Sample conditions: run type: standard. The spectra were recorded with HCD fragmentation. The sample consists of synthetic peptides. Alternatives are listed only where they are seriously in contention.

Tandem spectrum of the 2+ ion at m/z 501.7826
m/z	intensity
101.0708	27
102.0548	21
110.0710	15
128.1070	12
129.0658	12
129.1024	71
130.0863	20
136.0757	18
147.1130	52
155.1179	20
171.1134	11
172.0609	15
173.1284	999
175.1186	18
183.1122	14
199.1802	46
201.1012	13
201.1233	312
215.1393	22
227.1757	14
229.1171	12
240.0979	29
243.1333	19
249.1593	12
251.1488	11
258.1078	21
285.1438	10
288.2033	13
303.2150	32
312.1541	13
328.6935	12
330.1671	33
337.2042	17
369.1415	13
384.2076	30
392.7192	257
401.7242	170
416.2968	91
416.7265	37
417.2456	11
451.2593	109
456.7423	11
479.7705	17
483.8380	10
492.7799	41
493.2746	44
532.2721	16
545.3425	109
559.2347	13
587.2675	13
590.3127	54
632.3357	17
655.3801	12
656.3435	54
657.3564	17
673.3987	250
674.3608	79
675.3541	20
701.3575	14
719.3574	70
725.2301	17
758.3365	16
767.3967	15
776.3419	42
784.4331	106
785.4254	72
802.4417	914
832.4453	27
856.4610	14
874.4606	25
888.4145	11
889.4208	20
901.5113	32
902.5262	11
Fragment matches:
147.11  y1
303.22  y2
416.30  y3
545.34  y4
673.40  y5
337.20  y5^2
802.44  y6
401.72  y6^2
901.51  y7
451.26  y7^2
201.12  b2
330.17  b3
587.27  b5
856.46  b7
129.10  y1-H2O
130.09  y1-NH3
328.69  y5-NH3^2
784.43  y6-H2O
785.43  y6-NH3
392.72  y6-H2O^2
183.11  b2-H2O
312.15  b3-H2O
173.13  a2
492.78  prec-H2O^2
493.27  prec-NH3^2
215.14  int. EI-CO
229.12  int. VE
240.10  int. EQ-H2O
243.13  int. EI
258.11  int. EQ
101.07  Q immonium
102.05  E immonium
Best hit: TVEQEIRK (very strong)
Modifications: none | Explained intensity: 81% | Bond coverage: 7 of 7 | Observed mass: 1001.551 Da | Residues the ladder does not order: none